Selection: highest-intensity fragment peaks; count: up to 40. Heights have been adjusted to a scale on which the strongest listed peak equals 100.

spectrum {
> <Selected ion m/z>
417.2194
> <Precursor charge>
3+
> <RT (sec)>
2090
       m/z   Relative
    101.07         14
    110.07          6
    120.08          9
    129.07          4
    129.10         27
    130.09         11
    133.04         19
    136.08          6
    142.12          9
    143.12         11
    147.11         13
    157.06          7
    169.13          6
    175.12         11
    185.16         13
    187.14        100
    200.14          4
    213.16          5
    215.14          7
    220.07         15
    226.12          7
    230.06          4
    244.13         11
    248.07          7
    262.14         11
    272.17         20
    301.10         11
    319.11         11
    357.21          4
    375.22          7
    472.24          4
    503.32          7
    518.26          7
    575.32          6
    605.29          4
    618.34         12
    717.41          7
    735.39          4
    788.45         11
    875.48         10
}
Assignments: y1 +K (147.11); y2 +D (262.14); y3 +L (375.22); y4 +K (503.32); y5 +D (618.34); y6 +V (717.41); y7 +A (788.45); y8 +S (875.48); y9++ +C(cam) (518.26); b2 +TI (215.14); y1-H2O (129.10); y1-NH3 (130.09); y2-H2O (244.13); y3-H2O (357.21); a2 (187.14); C(cam)S-CO internal (220.07); C(cam)S-H2O internal (230.06); C(cam)S internal (248.07); C(cam)SA-H2O internal (301.10); C(cam)SA internal (319.11); DKLD internal (472.24); Imm-C(cam) (133.04)
Match: TIC(cam)SAVDKLDK
Reliability: 99%
Other possibilities: none found
Elemental formula: C52H92N14O19S
Precursor mass error: -1.6 ppm
Backbone bonds with an ion: 9 of 10
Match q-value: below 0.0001
Protein: histidine--tRNA ligase (DPMN_108081, A0A9D4K8E4)
Location: 233-243
Taxon: Dreissena polymorpha
Precursor neutral mass: 1248.636 Da

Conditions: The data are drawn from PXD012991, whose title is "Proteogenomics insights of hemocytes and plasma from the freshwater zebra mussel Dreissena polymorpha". organism=Dreissena polymorpha. Protease for the digest: trypsin. Data acquired on Q Exactive.